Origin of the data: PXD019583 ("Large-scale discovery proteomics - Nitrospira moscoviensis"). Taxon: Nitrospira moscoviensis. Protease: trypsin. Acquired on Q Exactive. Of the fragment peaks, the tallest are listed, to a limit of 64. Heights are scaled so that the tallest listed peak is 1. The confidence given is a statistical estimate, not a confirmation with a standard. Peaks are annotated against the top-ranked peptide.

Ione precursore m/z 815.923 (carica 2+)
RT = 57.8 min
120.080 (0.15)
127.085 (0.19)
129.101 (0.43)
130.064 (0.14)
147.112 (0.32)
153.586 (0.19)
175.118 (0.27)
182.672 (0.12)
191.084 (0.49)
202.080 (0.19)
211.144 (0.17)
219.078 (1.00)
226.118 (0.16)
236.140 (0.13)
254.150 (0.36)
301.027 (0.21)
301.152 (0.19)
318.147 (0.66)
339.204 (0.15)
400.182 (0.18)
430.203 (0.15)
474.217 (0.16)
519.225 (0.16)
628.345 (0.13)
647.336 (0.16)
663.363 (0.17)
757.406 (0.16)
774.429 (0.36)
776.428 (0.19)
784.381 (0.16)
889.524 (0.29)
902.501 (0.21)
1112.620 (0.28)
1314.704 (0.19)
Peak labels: y1+ 147.112, y8+ 774.429, y9+ 902.501, y11+ 1112.620, b2+ 219.078, b3+ 318.147, b5+ 519.225, y1-H2O+ 129.101, y8-NH3+ 757.406, b3-CH4SO+ 254.150, a2+ 191.084, internal-NS 202.080, internal-PI 211.144
Assignment: M[Oxidation]AVNSPIQGSAADLIK
Reliability: 90%
Molecular formula: C69H119N19O24S
Matched intensity: 56%
Backbone bonds with an ion: 6 of 15
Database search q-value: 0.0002
Protein match: DNA polymerase I (polA, A0A0K2GIU7)
Protein positions: 788-803